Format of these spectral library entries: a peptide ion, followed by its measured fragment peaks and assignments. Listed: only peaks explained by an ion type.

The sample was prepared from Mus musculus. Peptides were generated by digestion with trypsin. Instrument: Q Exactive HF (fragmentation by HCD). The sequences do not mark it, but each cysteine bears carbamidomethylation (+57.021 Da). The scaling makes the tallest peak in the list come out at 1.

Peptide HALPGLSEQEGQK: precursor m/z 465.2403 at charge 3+
(143.118,0.37) [internal GL-CO] (147.113,0.23) [y1] (171.113,0.22) [internal GL] (189.087,0.19) [internal SE-CO] (209.103,0.43) [b2]
(217.082,0.16) [internal SE] (304.177,0.31) [b3-H2O] (322.188,0.57) [b3] (332.193,0.30) [y3] (461.235,0.19) [y4]
(476.262,1.00) [b5] (571.286,0.14) [y5-H2O] (572.267,0.25) [y5-NH3] (589.294,0.26) [y5] (589.347,0.30) [b6]
(658.368,0.10) [b7-H2O] (700.325,0.11) [y6-H2O] (718.336,0.17) [y6] (805.368,0.44) [y7]
Certainty: 99%

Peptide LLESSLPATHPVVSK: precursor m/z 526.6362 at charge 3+
(147.113,0.14) [y1] (199.181,0.88) [a2] (227.176,0.31) [b2] (234.145,0.16) [y2] (286.103,0.27) [internal ESS-H2O]
(304.115,0.12) [internal ESS] (468.270,0.48) [y9++] (529.335,0.32) [y5] (666.397,0.10) [y6] (767.442,0.11) [y7]
(838.479,0.10) [y8] (935.532,1.00) [y9]
Certainty: 99%

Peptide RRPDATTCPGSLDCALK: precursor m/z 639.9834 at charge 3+
(147.113,0.42) [y1] (260.197,0.20) [y2] (263.148,0.88) [b4++] (331.234,0.09) [y3] (470.225,0.10) [internal PGSLD]
(479.730,0.31) [b8++] (480.745,0.15) [y9++] (491.265,0.31) [y4] (525.290,0.13) [b4] (556.768,0.11) [b10++]
(591.277,0.15) [b11-H2O++] (600.284,0.25) [b11++] (606.291,0.09) [y5] (634.310,0.06) [p-NH3+++] (656.826,0.12) [b12++]
(714.340,1.00) [b13++] (794.355,0.28) [b14++] (806.406,0.07) [y7] (829.873,0.62) [b15++] (863.428,0.12) [y8]
(872.417,0.32) [y16-H2O++] (886.417,0.35) [b16++] (941.425,0.07) [b8-NH3] (960.483,0.44) [y9] (1120.513,0.06) [y10]
(1393.648,0.14) [y13]
Certainty: 99%

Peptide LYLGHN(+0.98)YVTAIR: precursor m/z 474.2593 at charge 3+
(167.093,0.15) [internal GH-CO] (175.119,0.32) [y1] (195.088,0.30) [internal GH] (249.160,1.00) [a2] (253.093,0.18) [internal HN(+0.98)]
(271.176,0.07) [y2-NH3] (277.155,0.19) [b2] (288.203,0.08) [y2] (308.172,0.19) [internal LGH] (310.115,0.16) [internal GHN(+0.98)]
(359.240,0.15) [y3] (423.200,0.17) [b7-NH3++] (460.288,0.65) [y4] (487.757,0.64) [y8++] (516.268,0.34) [y9++]
(559.357,0.33) [y5] (572.811,0.32) [y10++] (654.341,0.23) [y11++] (722.420,0.67) [y6] (837.448,0.97) [y7]
(862.412,0.07) [b7] (974.507,0.07) [y8] (1031.530,0.25) [y9]
Certainty: 99%